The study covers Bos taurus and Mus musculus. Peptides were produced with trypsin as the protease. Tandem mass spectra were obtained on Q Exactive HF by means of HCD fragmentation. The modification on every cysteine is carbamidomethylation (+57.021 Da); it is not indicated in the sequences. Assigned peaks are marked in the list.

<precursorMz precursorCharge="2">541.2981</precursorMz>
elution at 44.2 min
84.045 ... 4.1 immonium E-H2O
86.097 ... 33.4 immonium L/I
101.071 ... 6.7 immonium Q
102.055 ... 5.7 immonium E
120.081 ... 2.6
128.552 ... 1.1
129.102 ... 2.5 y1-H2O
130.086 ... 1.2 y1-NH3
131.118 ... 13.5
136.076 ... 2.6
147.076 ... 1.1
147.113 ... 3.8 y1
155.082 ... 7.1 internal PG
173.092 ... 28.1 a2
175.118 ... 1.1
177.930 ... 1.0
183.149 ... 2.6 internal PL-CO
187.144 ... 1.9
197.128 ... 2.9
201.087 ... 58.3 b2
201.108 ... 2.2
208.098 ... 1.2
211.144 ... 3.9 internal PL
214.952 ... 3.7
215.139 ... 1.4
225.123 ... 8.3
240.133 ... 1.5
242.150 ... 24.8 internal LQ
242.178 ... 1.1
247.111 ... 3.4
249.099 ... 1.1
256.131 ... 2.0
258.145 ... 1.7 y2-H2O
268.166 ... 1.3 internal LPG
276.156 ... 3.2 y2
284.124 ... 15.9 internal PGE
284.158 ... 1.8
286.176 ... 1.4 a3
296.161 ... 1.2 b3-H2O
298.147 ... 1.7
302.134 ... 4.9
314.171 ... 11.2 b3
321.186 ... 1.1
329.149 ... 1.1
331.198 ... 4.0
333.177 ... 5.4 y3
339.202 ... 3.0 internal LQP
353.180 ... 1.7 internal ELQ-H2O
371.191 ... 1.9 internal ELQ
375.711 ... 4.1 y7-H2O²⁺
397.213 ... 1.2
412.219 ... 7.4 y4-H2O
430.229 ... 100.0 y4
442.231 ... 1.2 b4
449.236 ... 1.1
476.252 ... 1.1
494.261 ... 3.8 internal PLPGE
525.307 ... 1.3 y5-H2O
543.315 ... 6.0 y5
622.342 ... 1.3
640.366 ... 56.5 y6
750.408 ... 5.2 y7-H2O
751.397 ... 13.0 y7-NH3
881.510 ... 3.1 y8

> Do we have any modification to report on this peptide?
No reportable modification.

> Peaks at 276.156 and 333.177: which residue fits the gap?
Gap: 57.021 | Match: glycine (G) | Residue mass: 57.021

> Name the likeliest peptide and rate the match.
AELQPLPGEK (very strong)

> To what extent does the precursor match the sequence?
Calculated m/z: 541.2980; error: +0.1 ppm.

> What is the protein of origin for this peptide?
Protein MGARP (Mgarp, Q8VI64, Mus musculus), residues 87 to 96.